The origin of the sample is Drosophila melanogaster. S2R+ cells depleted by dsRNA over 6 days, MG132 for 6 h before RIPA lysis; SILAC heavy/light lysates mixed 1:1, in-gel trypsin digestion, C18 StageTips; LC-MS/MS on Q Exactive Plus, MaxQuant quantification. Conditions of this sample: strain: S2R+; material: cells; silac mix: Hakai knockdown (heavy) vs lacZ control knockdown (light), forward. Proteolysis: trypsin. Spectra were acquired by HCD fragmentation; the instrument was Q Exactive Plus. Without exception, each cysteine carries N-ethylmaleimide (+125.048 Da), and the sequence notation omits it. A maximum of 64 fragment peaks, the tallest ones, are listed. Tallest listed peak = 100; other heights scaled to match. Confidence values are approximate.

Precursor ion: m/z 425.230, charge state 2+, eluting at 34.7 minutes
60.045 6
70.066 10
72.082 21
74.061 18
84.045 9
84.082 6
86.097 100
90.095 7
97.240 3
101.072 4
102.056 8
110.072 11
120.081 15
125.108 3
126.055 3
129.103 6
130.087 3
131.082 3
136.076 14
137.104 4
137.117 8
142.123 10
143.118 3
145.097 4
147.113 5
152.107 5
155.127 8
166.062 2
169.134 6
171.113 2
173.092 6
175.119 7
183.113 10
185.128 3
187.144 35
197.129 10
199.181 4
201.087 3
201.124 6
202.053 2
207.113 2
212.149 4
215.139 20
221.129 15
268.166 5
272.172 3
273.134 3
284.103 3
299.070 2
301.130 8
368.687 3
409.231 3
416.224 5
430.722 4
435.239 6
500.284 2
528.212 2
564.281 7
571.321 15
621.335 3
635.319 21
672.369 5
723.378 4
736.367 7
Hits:
  LTAELM[+15.9949]R	secure, 99%
Bonds covered: 5 of 6
Measured neutral mass: 848.445 Da
Peak labels:
  74.061 imm(T)
  84.045 imm(E-H2O)
  86.097 imm(L/I)
  102.056 imm(E)
  145.097 internal TA-CO
  173.092 internal TA
  175.119 y1
  187.144 a2
  197.129 b2-H2O
  201.087 internal AE
  215.139 b2
  268.166 b3-H2O
  368.687 y6^2+
  416.224 p-H2O^2+
  435.239 y3
  500.284 y4-CH4SO
  564.281 y4
  571.321 y5-CH4SO
  635.319 y5
  672.369 y6-CH4SO
  736.367 y6